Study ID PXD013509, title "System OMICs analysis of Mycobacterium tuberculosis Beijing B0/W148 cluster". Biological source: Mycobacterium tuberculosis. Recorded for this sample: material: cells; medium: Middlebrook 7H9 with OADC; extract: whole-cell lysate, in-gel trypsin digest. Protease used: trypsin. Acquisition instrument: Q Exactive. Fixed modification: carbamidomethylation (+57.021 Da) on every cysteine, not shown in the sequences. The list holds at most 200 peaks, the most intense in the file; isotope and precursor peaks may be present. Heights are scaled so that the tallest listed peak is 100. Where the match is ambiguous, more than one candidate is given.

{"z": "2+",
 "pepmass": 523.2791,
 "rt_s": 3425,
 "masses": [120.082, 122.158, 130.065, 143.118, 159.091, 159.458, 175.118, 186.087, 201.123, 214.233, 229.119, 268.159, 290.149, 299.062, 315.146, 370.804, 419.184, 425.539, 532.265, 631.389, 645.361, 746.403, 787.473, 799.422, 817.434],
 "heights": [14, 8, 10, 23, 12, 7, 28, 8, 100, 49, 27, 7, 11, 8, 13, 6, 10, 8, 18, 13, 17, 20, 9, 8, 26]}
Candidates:
1. DLATLLEDR, very strong
Modified residues: none; Monoisotopic mass: 1044.5451 Da; Precursor error: -1.4 ppm; Explained intensity: 58%; Backbone bonds with an ion: 7 of 8
Peak labels: 175.118 [y1]; 201.123 [a2]; 229.119 [b2]; 290.149 [y2]; 419.184 [y3]; 532.265 [y4]; 645.361 [y5]; 746.403 [y6]; 799.422 [y7-H2O]; 817.434 [y7]